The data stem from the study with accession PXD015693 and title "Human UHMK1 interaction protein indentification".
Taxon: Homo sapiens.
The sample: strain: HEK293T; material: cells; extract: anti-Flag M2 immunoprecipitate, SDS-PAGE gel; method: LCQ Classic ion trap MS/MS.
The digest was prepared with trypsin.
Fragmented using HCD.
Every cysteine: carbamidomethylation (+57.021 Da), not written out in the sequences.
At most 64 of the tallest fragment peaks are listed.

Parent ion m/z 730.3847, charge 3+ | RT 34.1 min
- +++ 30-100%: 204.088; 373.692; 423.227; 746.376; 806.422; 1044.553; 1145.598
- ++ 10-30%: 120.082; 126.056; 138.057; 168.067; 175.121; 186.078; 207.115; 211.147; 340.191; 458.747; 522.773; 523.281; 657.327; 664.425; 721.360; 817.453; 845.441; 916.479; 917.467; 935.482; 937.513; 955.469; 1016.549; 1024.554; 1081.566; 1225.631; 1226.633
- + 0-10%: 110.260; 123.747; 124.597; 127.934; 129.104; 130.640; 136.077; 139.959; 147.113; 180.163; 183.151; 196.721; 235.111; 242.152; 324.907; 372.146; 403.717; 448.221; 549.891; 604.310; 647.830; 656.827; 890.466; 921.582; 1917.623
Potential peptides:
#1 (fo)-GHGRPAAAVAQPLEPGPGPPER [0.30]
Precursor neutral mass: 2188.132 Da
Interpreted peaks:
y1 175.121
int(PL-CO) 183.151
int(PL) 211.147
int(AAV) 242.152
int(PLE) 340.191
b8^2 373.692
y8^2 403.717
b9^2 423.227
b10^2 458.747
b11^2 522.773
b6 604.310
b7-H2O 657.327
b8 746.376
y8 806.422
a9 817.453
b9 845.441
b10 916.479
y9-H2O 917.467
y9 935.482
a11 1016.549
b11 1044.553
y11 1145.598